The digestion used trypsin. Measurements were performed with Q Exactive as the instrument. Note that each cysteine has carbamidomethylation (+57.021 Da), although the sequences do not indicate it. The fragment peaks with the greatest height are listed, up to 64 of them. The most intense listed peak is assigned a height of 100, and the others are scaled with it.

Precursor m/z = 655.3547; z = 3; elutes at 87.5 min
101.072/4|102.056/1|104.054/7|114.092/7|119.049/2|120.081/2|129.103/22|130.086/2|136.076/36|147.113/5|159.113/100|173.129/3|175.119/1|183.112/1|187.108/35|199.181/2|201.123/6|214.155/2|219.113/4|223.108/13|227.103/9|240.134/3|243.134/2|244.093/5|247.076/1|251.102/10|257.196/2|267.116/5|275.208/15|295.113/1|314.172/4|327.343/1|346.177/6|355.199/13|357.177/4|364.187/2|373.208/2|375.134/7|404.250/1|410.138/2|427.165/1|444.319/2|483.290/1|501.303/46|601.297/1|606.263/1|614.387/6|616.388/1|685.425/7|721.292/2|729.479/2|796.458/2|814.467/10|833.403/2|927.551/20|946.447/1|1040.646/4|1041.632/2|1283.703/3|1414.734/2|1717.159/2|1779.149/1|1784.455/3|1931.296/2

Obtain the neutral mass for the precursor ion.
Taking the proton mass 1.00728 off the m/z and then multiplying by 3 gives 1963.042 Da.

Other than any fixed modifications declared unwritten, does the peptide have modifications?
No modifications to list.

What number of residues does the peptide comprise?
A total of 17 residues.

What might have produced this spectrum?
1. SVLSYMDQLLEALPEKK, probability 99%

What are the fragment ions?
101.072 -> imm. Q; 102.056 -> imm. E; 104.054 -> imm. M; 129.103 -> y1-18; 130.086 -> y1-17; 136.076 -> imm. Y; 147.113 -> y1; 159.113 -> a2; 173.129 -> LS-28 internal; 183.112 -> LS-18 internal; 187.108 -> b2; 201.123 -> LS internal; 223.108 -> SY-28 internal; 227.103 -> PE internal; 243.134 -> LE internal; 244.093 -> DQ internal; 247.076 -> MD internal; 251.102 -> SY internal; 257.196 -> y2-18; 267.116 -> YM-28 internal; 275.208 -> y2; 295.113 -> YM internal; 314.172 -> LEA internal; 346.177 -> LSY-18 internal; 355.199 -> PEK internal; 357.177 -> DQL internal; 364.187 -> LSY internal; 375.134 -> MDQ internal; 404.250 -> y3; 410.138 -> YMD internal; 483.290 -> y4-18; 501.303 -> y4; 614.387 -> y5; 685.425 -> y6; 796.458 -> y7-18; 814.467 -> y7; 927.551 -> y8